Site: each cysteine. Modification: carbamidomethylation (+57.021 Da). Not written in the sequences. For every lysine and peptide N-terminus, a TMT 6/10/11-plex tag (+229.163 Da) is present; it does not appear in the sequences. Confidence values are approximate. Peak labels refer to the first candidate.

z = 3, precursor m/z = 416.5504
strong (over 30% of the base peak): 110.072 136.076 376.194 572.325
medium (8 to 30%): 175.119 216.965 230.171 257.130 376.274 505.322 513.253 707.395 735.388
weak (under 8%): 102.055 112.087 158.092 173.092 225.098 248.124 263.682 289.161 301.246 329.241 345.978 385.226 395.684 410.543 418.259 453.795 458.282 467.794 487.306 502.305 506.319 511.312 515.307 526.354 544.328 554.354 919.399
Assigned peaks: 175.119 y1 +R | 289.161 y2 +N | 376.194 y3 +S | 513.253 y4 +H | 257.130 y4^2 | 395.684 y7^2 +GGY | 919.399 y8 +E | 329.241 b1 +V | 458.282 b2 +E | 515.307 b3 +G | 572.325 b4 +G | 735.388 b5 +Y | 158.092 y1-NH3 | 248.124 y4-H2O^2 | 301.246 a1 | 487.306 a3 | 544.328 a4 | 707.395 a5 | 410.543 precursor-H2O^3 | 225.098 internal HS | 102.055 imm. E | 110.072 imm. H | 112.087 imm. R-NH3 | 136.076 imm. Y | 230.171 cleaved tag
Likeliest peptide: VEGGYHSNR
Match confidence: 99%
Modified residues: only the fixed ones
Calculated mass: 1246.6257 Da
Precursor mass error: +2.9 ppm
Bonds covered: 8 of 8
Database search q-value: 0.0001
Neutral mass: 1246.629 Da
Residues whose order the peaks leave open: none

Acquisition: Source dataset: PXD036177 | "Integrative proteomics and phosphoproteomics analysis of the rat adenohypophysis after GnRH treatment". The biological material was derived from Rattus norvegicus. The proteins underwent trypsin digestion. Spectra were recorded on Q Exactive HF using HCD fragmentation.